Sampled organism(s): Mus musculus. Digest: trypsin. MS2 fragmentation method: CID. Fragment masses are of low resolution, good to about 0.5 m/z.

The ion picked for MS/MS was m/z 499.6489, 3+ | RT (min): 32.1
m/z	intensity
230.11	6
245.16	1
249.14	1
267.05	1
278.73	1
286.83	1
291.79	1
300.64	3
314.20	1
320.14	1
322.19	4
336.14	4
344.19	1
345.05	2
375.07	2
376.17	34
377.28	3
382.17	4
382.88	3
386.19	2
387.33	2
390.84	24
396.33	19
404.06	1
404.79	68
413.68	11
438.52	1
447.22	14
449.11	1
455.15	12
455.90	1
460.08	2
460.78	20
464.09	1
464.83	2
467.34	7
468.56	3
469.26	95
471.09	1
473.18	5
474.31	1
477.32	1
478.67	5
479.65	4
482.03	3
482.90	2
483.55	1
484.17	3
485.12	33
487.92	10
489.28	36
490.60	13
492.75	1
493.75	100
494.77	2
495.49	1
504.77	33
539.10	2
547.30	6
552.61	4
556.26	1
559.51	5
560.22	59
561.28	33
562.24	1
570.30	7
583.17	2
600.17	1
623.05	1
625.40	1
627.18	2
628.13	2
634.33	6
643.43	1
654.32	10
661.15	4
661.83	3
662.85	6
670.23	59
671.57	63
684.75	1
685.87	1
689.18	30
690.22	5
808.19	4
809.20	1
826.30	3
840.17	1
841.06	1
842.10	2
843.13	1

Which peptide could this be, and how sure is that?
(+229.16)-RITAHEALK(+229.16)
Probability: 99%

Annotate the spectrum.
376.17 y1 +K(+229.16)
489.28 y2 +L
560.22 y3 +A
689.18 y4 +E
826.30 y5 +H
413.68 y5 2+
404.79 b5 2+
469.26 b6 2+ +E
504.77 b7 2+ +A
654.32 b4-NH3
493.75 parent-H2O 3+
377.28 y1 isotope
690.22 y4 isotope

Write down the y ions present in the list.
y1, y2, y3, y4 and y5.

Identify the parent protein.
Calcium/calmodulin-dependent protein kinase type II subunit beta (Camk2b, P28652), residues 260 to 268.